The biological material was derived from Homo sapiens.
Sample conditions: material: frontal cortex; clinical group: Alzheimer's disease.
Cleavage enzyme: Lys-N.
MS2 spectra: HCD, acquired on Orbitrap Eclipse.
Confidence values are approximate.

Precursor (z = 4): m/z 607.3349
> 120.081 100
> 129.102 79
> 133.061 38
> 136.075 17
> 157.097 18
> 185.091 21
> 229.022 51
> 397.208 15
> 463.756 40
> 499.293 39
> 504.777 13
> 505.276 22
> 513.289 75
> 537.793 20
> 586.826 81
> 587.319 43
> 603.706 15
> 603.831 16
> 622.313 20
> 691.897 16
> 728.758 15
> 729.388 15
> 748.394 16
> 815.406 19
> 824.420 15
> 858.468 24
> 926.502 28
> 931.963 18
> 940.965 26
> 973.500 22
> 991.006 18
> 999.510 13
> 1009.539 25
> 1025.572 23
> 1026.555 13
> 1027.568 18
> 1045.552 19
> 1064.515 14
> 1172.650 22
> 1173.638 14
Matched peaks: F immonium (120.081), b10++ (586.826), b9++ (513.289), b8++ (463.756), y2 (133.061), b8 (926.502), y9 (858.468), b9 (1025.572), y10 (973.500), b10 (1172.650), b12++ (691.897), internal-PLAD (397.208), b9-NH3++ (504.777)
ID: KERPTSLNVFPLADGTVRAQIGG
ID confidence: strong, 90%
Modifications: none
Chemical formula: C106H176N32O33
Calculated monoisotopic mass: 2425.3078 Da
Intensity explained: 44%
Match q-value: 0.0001
Protein: C-Jun-amino-terminal kinase-interacting protein 3 (MAPK8IP3, Q9UPT6)
Protein positions: 202-224
Measured neutral mass: 2425.310 Da